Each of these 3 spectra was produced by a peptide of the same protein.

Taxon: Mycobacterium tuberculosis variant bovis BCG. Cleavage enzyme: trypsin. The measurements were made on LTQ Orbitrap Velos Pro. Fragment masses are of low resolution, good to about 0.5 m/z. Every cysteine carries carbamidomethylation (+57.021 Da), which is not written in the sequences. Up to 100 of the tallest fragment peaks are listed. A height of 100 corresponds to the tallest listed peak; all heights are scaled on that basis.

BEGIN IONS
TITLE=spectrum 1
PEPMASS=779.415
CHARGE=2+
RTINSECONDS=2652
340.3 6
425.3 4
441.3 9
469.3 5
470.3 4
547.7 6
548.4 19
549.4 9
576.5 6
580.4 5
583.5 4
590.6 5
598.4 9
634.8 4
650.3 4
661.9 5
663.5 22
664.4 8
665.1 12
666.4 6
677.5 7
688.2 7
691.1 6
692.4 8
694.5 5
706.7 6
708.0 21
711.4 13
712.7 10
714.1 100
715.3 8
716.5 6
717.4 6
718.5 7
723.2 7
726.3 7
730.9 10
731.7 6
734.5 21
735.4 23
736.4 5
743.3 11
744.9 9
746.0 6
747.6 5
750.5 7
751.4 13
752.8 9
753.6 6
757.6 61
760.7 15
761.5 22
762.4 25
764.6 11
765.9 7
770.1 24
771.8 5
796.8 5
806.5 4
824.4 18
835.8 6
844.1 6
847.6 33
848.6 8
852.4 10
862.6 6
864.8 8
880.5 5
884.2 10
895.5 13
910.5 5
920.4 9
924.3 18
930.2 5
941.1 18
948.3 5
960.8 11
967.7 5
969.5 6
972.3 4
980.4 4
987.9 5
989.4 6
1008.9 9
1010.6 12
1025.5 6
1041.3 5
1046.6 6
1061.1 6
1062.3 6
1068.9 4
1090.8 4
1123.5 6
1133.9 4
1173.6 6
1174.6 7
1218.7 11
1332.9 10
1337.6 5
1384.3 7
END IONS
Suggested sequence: PEIEELLADYPLR
Match confidence: 99%
Competing matches: none close
Assignments: {"y7": 847.6, "y5": 663.5, "y6": 734.5, "y4": 548.4, "b7": 824.4, "b6": 711.4, "b8": 895.5, "b9": 1010.6, "y8": 960.8, "y10": 1218.7, "y4 13C": 549.4, "b5": 598.4, "a4": 441.3, "y7 13C": 848.6, "y5 13C": 664.4, "b10": 1173.6, "b3": 340.3, "b5-18": 580.4, "b4": 469.3, "b7-18": 806.5}

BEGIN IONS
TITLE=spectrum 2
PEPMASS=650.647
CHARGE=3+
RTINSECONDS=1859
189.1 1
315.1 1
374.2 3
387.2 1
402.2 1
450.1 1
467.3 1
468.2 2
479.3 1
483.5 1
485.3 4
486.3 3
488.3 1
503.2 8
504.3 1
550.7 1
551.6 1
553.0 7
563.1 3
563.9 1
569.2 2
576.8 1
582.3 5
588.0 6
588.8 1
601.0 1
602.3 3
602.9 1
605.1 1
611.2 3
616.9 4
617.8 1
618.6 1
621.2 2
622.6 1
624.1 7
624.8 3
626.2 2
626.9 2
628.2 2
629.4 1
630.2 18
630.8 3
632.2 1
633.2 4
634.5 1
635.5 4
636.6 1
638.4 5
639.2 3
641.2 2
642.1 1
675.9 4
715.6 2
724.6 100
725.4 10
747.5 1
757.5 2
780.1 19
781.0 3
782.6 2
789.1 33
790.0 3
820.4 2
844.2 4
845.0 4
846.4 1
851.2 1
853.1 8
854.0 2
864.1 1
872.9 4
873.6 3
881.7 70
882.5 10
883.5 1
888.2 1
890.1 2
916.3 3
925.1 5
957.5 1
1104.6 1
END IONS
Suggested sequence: TSGQEPFVFHGQFTPDR
Match confidence: 99%
Competing matches: none close
Assignments: {"y12^2": 724.6, "y15^2": 881.7, "y13^2": 789.1, "y13-18^2": 780.1, "b5": 503.2, "y14^2": 853.1, "y9^2": 553.0, "y16^2": 925.1, "y11^2": 675.9, "b5-18": 485.3, "b4": 374.2, "y10^2": 602.3, "y7": 820.4, "b5 13C": 504.3}

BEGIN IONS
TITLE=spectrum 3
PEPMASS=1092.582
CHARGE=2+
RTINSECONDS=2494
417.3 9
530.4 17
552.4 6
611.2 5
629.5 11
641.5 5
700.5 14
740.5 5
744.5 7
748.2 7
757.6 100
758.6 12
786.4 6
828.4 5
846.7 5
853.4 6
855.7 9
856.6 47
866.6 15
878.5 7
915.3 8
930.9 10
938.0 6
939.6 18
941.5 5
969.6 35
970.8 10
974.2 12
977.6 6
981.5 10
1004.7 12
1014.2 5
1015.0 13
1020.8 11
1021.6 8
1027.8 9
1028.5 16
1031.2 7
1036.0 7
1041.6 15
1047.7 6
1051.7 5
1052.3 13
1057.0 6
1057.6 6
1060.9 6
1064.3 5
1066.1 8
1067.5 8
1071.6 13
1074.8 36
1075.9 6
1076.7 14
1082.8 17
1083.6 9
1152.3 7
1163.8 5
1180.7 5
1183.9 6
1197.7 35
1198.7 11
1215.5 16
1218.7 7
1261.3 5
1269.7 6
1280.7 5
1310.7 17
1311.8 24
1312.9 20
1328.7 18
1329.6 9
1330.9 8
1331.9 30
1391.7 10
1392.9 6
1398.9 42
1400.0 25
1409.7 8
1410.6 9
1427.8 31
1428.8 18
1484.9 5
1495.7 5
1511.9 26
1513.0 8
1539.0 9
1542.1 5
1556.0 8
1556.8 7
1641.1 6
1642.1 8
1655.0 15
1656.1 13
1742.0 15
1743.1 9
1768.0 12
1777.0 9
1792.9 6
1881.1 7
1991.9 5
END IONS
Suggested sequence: AGQGETELSNDLLVGAVLLER
Match confidence: 99%
Competing matches: none close
Assignments: {"y7": 757.6, "y8": 856.6, "y13": 1398.9, "y11": 1197.7, "y9": 969.6, "b14": 1427.8, "y14": 1511.9, "y13 13C": 1400.0, "y12": 1311.8, "y12 13C": 1312.9, "b13": 1328.7, "b14 13C": 1428.8, "y10": 1082.8, "b13-18": 1310.7, "y4": 530.4, "y19^2": 1028.5, "b12": 1215.5, "b17": 1655.0, "y16": 1742.0, "y6": 700.5, "b17 13C": 1656.1, "y7 13C": 758.6, "b18": 1768.0, "y11 13C": 1198.7, "y5": 629.5, "y9 13C": 970.8, "y16 13C": 1743.1, "y3": 417.3, "b14-17": 1410.6, "b13 13C": 1329.6, "b16": 1556.0, "b14-18": 1409.7, "y14 13C": 1513.0, "b19": 1881.1, "y15": 1641.1, "b8": 786.4, "b15": 1484.9, "y11-17": 1180.7, "y7-17": 740.5}

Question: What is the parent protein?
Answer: Alpha-1,4-glucan:maltose-1-phosphate maltosyltransferase (glgE, P9WQ17).

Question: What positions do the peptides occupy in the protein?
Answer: TSGQEPFVFHGQFTPDR (99-115), AGQGETELSNDLLVGAVLLER (143-163), PEIEELLADYPLR (199-211).

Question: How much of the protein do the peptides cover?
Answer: Coverage = 51/701 residues = 7%.